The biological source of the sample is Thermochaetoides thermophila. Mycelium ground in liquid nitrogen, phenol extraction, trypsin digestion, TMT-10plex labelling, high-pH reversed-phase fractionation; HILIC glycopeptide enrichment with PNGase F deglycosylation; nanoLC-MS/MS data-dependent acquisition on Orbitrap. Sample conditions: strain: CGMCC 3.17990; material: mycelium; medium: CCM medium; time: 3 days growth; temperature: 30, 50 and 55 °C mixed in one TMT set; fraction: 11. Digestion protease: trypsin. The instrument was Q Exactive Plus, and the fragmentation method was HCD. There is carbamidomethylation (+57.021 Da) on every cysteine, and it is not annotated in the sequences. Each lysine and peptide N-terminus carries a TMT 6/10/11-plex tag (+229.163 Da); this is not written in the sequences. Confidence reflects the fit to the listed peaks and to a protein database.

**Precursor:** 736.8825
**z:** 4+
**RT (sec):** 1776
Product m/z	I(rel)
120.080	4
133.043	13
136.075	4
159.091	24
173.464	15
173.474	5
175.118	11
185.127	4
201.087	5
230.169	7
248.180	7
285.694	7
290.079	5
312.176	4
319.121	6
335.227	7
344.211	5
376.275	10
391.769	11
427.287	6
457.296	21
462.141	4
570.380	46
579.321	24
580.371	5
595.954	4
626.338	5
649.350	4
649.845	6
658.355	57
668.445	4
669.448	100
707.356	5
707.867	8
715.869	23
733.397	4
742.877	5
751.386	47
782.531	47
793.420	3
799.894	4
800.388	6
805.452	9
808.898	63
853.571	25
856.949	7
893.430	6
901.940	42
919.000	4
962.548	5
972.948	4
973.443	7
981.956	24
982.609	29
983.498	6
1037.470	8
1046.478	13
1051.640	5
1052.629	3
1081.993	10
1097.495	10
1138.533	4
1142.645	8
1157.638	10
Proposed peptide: NILVLAECWDADGTPNKYNHR
Confidence: secure
Monoisotopic mass: 2943.5067 Da | Precursor error: -2.0 ppm | Matched intensity: 82% | Bonds covered: 15 of 20 | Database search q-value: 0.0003 | Source protein: Glutamine synthetase (CTHT_0003770, G0RZQ2) | Location: 94-114 | Organism: Chaetomium thermophilum | Precursor neutral mass: 2943.501 Da | Residues the ladder does not order: G13-T14, P15-N19
Assignments: 175.12 is y1 | 312.18 is y2 | 1157.64 is y7 | 579.32 is y7^2+ | 658.36 is y9^2+ | 715.87 is y10^2+ | 751.39 is y11^2+ | 808.90 is y12^2+ | 901.94 is y13^2+ | 981.96 is y14^2+ | 1046.48 is y15^2+ | 1081.99 is y16^2+ | 1138.53 is y17^2+ | 344.21 is b1 | 457.30 is b2 | 570.38 is b3 | 669.45 is b4 | 782.53 is b5 | 853.57 is b6 | 982.61 is b7 | 1142.65 is b8 | 649.35 is y9-18^2+ | 649.85 is y9-17^2+ | 707.36 is y10-17^2+ | 742.88 is y11-17^2+ | 799.89 is y12-18^2+ | 800.39 is y12-17^2+ | 893.43 is y13-17^2+ | 972.95 is y14-18^2+ | 973.44 is y14-17^2+ | 1037.47 is y15-18^2+ | 185.13 is int. LA | 201.09 is int. AE | 290.08 is int. EC | 462.14 is int. CWD | 133.04 is imm. C(cam) | 136.08 is imm. Y | 159.09 is imm. W | 230.17 is whole tag